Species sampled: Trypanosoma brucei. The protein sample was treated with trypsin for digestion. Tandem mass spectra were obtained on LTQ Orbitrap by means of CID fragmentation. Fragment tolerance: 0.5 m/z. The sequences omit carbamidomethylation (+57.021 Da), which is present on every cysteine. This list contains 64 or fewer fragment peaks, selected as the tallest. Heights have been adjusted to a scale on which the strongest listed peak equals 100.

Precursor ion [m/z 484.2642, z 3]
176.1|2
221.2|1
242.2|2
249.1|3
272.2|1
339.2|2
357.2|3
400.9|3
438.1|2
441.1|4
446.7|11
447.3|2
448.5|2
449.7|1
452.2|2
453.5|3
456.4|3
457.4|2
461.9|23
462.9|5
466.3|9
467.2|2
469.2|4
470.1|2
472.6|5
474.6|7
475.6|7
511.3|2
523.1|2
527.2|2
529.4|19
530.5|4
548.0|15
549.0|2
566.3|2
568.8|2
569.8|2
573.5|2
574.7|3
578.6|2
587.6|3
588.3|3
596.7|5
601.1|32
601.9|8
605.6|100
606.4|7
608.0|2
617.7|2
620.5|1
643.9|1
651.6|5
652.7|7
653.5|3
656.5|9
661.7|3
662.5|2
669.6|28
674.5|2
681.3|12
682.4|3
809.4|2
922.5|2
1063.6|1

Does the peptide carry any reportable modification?
No, there is none to report.

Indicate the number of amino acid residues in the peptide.
12 amino acid residues.

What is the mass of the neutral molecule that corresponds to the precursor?
With 1.00728 as the proton mass, (m/z − 1.00728) × 3 = 1449.771 Da.

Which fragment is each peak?
- 529.4: y5
- 400.9: y7^2+ +RD
- 466.3: y8^2+ +M
- 548.0: y9^2+ +Y
- 605.6: y10^2+ +D
- 669.6: y11^2+ +K
- 446.7: y11^3+
- 357.2: b3 +IKD
- 922.5: b7
- 461.9: b7^2+
- 511.3: y5-18
- 530.5: y5 M+1

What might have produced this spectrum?
IKDYMRDPTLAK
Probability: 99%